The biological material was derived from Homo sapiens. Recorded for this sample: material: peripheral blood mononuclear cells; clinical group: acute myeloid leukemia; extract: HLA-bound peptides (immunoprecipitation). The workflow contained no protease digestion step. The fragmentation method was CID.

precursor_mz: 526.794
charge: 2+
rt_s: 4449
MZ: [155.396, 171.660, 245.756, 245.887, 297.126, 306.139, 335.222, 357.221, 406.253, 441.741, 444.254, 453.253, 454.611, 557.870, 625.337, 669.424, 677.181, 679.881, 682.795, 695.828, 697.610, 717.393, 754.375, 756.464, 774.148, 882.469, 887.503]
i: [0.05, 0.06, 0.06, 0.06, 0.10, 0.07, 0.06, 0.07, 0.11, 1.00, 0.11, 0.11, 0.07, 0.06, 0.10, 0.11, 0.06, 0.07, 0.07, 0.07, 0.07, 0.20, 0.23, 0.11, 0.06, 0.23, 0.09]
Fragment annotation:
297.13	y2
625.34	y5
754.38	y6
882.47	y7
441.74	y7(2+)
669.42	b6
335.22	b6(2+)
756.46	b7
887.50	b8
444.25	b8(2+)
Likeliest peptide: AVKEKISMF
Conf.: 0.99
Modifications: none | Theoretical neutral mass: 1051.5736 Da | Explained intensity: 62% | Bond coverage: 6 of 8 | Protein: CTP synthase 2 (CTPS2, Q9NRF8) | Species: Homo sapiens | Neutral mass: 1051.573 Da